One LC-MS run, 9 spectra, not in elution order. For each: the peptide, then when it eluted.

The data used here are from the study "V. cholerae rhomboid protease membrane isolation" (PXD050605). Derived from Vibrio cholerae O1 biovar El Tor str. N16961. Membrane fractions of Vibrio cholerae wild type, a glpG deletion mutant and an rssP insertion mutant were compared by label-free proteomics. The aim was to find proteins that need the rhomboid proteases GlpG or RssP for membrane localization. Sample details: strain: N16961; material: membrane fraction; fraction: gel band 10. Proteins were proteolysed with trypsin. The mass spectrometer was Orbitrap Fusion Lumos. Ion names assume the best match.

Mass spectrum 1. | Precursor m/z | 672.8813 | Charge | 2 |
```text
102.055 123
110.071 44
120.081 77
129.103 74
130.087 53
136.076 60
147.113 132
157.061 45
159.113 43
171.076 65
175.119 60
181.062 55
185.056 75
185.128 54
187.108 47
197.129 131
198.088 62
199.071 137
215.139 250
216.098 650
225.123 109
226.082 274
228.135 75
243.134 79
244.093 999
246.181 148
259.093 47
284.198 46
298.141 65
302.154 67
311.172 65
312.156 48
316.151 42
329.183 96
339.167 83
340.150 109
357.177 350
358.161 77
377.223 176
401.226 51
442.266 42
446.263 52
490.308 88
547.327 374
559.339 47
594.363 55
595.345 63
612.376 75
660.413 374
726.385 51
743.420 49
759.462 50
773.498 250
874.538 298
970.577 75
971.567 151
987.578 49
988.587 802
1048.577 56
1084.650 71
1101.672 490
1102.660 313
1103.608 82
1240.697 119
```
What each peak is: 147.11: y1, 246.18: y2, 377.22: y3, 490.31: y4, 547.33: y5, 660.41: y6, 773.50: y7, 874.54: y8, 988.59: y9, 1101.67: y10, 244.09: b2, 357.18: b3, 129.10: y1-H2O, 130.09: y1-NH3, 970.58: y9-H2O, 971.57: y9-NH3, 1084.65: y10-NH3, 226.08: b2-H2O, 339.17: b3-H2O, 340.15: b3-NH3, 216.10: a2, 329.18: a3, 197.13: int TL-H2O, 215.14: int TL, 225.12: int EI-H2O, 228.14: int IN, 243.13: int EI, 284.20: int LLG, 302.15: int GLM, 442.27: int INTL, 102.06: immonium E
Best hit: NEINTLLGLMVK [firm, 99%]
Retention time: 24.3 min

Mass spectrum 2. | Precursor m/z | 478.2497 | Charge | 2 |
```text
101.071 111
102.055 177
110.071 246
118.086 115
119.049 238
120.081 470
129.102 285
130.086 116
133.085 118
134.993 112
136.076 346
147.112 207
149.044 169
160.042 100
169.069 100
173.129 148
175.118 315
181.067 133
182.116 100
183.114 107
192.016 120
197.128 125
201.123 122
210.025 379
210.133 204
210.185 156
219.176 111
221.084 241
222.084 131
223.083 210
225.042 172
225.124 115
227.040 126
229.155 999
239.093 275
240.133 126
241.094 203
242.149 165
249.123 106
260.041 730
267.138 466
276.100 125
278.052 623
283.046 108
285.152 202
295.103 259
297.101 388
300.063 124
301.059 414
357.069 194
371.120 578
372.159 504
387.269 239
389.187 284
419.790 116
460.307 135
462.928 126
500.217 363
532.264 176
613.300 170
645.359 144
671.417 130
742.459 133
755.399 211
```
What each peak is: 229.16: y2, 225.12: b2, 372.16: b3, 500.22: b4, 613.30: b5, 197.13: a2, 101.07: immonium Q
Best hit: [-17.0265]-QLM[+15.9949]QLNPL [firm, 99%]
Retention time: 24.5 min

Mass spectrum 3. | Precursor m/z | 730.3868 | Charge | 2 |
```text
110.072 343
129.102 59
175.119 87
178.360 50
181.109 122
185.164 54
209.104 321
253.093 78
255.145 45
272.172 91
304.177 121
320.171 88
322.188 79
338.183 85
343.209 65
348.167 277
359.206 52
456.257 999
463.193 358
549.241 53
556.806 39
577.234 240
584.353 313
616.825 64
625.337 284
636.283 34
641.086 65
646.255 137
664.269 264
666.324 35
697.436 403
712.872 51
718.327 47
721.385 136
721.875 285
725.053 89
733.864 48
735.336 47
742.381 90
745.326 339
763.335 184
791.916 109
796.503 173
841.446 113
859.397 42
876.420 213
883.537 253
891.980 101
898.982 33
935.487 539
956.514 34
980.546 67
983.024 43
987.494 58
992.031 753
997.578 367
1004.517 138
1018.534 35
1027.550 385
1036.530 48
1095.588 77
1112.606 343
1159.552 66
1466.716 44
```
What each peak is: 175.12: y1, 272.17: y2, 359.21: y3, 456.26: y4, 584.35: y5, 697.44: y6, 796.50: y7, 883.54: y8, 997.58: y9, 1112.61: y10, 556.81: y10++, 625.34: y11++, 348.17: b3, 463.19: b4, 577.23: b5, 664.27: b6, 763.34: b7, 876.42: b8, 1004.52: b9, 255.15: y2-NH3, 980.55: y9-NH3, 1095.59: y10-NH3, 616.83: y11-NH3++, 646.26: b6-H2O, 745.33: b7-H2O, 859.40: b8-NH3, 987.49: b9-NH3, 320.17: a3, 549.24: a5, 721.39: prec-H2O++, 721.88: prec-NH3++, 253.09: int HD, 110.07: immonium H
Best hit: [-17.0265]-QVHDNSVLKPSPR [firm, 99%]
Retention time: 14.2 min

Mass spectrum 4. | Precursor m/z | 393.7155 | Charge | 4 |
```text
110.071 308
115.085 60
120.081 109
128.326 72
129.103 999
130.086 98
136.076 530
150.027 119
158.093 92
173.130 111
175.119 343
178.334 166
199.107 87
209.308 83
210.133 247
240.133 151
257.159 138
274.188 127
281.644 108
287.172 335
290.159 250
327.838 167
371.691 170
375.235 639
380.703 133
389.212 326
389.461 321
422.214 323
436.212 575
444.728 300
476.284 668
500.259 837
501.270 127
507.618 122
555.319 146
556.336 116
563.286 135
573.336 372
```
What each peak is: 175.12: y1, 274.19: y2, 375.24: y3, 476.28: y4, 573.34: y5, 287.17: y5++, 290.16: b4++, 371.69: b5++, 436.21: b6++, 500.26: b7++, 158.09: y1-NH3, 257.16: y2-NH3, 555.32: y5-H2O, 281.64: b4-NH3++, 389.21: prec-H2O++++, 389.46: prec-NH3++++, 199.11: int PT, 110.07: immonium H, 136.08: immonium Y
Best hit: RREHYEKPTTVR [firm, 99%]
Retention time: 12.2 min

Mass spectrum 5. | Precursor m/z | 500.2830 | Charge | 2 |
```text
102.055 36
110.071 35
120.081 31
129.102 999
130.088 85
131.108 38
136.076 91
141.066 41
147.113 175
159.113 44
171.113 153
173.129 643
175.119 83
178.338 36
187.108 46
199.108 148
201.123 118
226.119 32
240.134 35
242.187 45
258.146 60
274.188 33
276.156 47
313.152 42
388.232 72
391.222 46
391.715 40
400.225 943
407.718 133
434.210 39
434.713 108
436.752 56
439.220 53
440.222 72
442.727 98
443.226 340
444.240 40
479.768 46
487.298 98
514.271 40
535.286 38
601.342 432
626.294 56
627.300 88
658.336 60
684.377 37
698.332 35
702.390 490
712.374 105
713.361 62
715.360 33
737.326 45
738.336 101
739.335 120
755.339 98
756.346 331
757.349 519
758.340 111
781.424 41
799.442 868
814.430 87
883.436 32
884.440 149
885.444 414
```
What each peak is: 175.12: y1, 274.19: y2, 388.23: y3, 487.30: y4, 601.34: y5, 702.39: y6, 799.44: y7, 400.23: y7++, 201.12: b2, 684.38: y6-H2O, 391.22: y7-H2O++, 391.72: y7-NH3++, 173.13: a2, 171.11: int PT-CO, 199.11: int PT, 313.15: int PTN
Best hit: SIPTNVNVR [firm, 99%]
Retention time: 14.9 min

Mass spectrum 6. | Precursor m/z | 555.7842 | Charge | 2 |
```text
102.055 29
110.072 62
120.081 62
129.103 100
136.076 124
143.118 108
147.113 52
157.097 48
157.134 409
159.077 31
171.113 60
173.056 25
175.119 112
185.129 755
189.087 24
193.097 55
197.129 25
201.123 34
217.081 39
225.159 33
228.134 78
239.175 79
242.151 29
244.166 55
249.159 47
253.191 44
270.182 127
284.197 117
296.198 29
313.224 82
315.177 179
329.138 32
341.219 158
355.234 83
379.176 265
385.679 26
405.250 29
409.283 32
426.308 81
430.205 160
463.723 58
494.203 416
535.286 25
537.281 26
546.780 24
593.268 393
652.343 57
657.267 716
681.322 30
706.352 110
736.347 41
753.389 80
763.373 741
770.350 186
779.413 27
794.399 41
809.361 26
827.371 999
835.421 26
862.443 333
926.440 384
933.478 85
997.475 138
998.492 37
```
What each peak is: 175.12: y1, 379.18: y3, 494.20: y4, 657.27: y5, 329.14: y5++, 770.35: y6, 385.68: y6++, 827.37: y7, 926.44: y8, 463.72: y8++, 997.48: y9, 185.13: b2, 284.20: b3, 341.22: b4, 315.18: y3-CH4SO, 430.21: y4-CH4SO, 593.27: y5-CH4SO, 706.35: y6-CH4SO, 763.37: y7-CH4SO, 809.36: y7-H2O, 862.44: y8-CH4SO, 933.48: y9-CH4SO, 157.13: a2, 313.22: a4, 546.78: prec-H2O++, 129.10: int VG-CO, 143.12: int AV-CO, 157.10: int VG, 171.11: int AV, 173.06: int DG, 228.13: int AVG, 270.18: int VGL, 136.08: immonium Y
Best hit: LAVGLYDGM[+15.9949]R [firm, 99%]
Retention time: 18.4 min

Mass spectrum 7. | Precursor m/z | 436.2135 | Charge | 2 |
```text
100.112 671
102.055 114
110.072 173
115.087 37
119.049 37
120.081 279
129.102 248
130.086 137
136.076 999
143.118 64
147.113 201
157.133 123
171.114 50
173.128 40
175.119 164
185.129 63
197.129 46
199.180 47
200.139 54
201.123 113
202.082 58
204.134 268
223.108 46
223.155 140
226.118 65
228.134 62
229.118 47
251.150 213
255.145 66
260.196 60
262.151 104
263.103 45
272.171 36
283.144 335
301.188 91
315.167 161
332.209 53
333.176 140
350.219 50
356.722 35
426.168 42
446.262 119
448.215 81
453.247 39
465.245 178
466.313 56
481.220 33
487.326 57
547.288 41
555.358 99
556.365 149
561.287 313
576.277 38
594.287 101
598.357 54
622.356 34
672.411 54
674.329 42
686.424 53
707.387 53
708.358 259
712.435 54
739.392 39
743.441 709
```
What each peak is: 147.11: y1, 204.13: y2, 333.18: y3, 446.26: y4, 561.29: y5, 708.36: y6, 426.17: b3, 129.10: y1-H2O, 130.09: y1-NH3, 315.17: y3-H2O, 283.14: a2, 102.06: immonium E, 120.08: immonium F, 136.08: immonium Y
Best hit: YFDIEGK [firm, 99%]
Retention time: 18.0 min

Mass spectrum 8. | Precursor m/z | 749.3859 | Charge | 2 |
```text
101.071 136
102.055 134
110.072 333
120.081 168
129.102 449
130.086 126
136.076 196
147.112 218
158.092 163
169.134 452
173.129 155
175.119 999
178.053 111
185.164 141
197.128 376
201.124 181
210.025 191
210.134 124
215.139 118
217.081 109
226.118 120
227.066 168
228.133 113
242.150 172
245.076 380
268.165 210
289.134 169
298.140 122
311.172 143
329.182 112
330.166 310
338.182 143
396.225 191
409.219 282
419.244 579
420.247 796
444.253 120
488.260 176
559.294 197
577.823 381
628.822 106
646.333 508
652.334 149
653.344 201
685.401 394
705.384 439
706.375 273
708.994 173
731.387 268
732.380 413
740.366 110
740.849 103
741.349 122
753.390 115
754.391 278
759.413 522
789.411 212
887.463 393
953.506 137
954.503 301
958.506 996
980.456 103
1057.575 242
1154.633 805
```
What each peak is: 175.12: y1, 488.26: y4, 559.29: y5, 646.33: y6, 759.41: y7, 887.46: y8, 958.51: y9, 1057.58: y10, 1154.63: y11, 577.82: y11++, 245.08: b2, 158.09: y1-NH3, 227.07: b2-H2O, 102.06: a1, 217.08: a2, 268.17: int PVA, 311.17: int QLS-H2O, 329.18: int QLS, 396.23: int PVAQ, 101.07: immonium Q
Best hit: EDVPVAQLSAGQQR [firm, 99%]
Retention time: 17.2 min

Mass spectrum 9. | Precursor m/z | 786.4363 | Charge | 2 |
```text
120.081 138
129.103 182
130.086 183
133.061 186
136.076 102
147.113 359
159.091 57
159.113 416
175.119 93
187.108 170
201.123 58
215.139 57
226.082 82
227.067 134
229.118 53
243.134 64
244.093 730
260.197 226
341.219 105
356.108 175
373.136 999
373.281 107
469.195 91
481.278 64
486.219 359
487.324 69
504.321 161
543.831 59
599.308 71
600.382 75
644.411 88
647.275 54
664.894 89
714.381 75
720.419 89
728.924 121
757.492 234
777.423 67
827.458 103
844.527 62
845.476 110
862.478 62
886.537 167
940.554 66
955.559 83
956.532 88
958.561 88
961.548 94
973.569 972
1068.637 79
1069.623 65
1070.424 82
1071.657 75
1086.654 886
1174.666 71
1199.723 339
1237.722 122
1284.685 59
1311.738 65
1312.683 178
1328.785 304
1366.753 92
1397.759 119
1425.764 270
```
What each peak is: 147.11: y1, 260.20: y2, 373.28: y3, 644.41: y5, 757.49: y6, 886.54: y7, 973.57: y8, 1086.65: y9, 543.83: y9++, 1328.79: y11, 664.89: y11++, 728.92: y12++, 244.09: b2, 373.14: b3, 486.22: b4, 599.31: b5, 1312.68: b11, 1425.76: b12, 129.10: y1-H2O, 130.09: y1-NH3, 955.56: y8-H2O, 1068.64: y9-H2O, 1069.62: y9-NH3, 226.08: b2-H2O, 227.07: b2-NH3, 356.11: b3-NH3, 469.20: b4-NH3, 1284.69: a11, 1397.76: a12, 201.12: int LS, 215.14: int EL-CO, 229.12: int DL, 243.13: int EL
Best hit: DQELLSEIRDLLK [firm, 99%]
Retention time: 24.1 min